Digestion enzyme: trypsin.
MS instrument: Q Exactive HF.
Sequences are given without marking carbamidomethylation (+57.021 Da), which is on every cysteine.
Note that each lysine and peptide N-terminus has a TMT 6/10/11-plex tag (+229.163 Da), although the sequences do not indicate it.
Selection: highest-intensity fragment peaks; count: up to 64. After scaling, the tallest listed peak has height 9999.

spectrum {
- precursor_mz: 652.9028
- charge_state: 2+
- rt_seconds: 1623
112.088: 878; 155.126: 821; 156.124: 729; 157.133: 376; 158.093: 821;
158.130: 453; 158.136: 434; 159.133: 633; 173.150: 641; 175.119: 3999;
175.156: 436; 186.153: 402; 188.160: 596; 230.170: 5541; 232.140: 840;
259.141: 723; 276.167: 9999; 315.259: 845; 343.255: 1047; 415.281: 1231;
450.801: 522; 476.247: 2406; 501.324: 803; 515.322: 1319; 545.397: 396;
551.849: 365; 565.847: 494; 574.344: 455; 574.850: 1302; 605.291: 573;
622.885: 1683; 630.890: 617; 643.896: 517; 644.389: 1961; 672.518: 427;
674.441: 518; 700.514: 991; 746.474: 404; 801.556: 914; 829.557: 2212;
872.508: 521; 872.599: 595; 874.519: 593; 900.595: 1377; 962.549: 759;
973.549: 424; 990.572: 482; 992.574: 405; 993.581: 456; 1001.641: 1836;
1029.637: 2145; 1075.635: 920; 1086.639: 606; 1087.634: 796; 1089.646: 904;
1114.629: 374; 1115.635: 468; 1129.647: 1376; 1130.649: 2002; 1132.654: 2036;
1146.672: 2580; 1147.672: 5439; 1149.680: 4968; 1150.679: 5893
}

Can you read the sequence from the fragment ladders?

The precursor ion (m/z 652.9028, charge 2+) has a neutral mass of 1303.791 Da.

y series | from C-terminus | start H2O + H+ (19.018):
y1 175.119: +156.101 = R
y2 276.167: +101.048 = T
y4 476.247: +200.080 = a gap that could be A + E
y5 605.291: +129.044 = E
y6 962.549: +357.258 = K(+229.16)
Difference between MH+ and the last y ion: 342.25 = L/I with the terminal +229.16

Starting from a proton (1.007), the b series reads from the N-terminus:
b1 343.255: +342.248 = L/I with the terminal +229.16
b2 700.514: +357.259 = K(+229.16)
b3 829.557: +129.043 = E
b4 900.595: +71.038 = A
b5 1029.637: +129.042 = E
How far from the last b ion to MH+ minus water? 257.15 = a gap that could be R + T

Record: peptide LKEAETR, matched; mass 1303.787 Da, calculated. Note that the steps do not separate L from I.

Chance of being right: 99%
What each peak is: 112.09: imm(R-NH3) | 158.09: y1-NH3 | 175.12: y1 | 230.17: tag ion | 259.14: y2-NH3 | 276.17: y2 | 315.26: a1 | 343.26: b1 | 450.80: b4^2 | 476.25: y4 | 515.32: b5^2 | 565.85: b6^2 | 605.29: y5 | 643.90: precursor-H2O^2 | 644.39: precursor-NH3^2 | 672.52: a2 | 700.51: b2 | 801.56: a3 | 829.56: b3 | 872.60: a4 | 900.60: b4 | 962.55: y6 | 1001.64: a5 | 1029.64: b5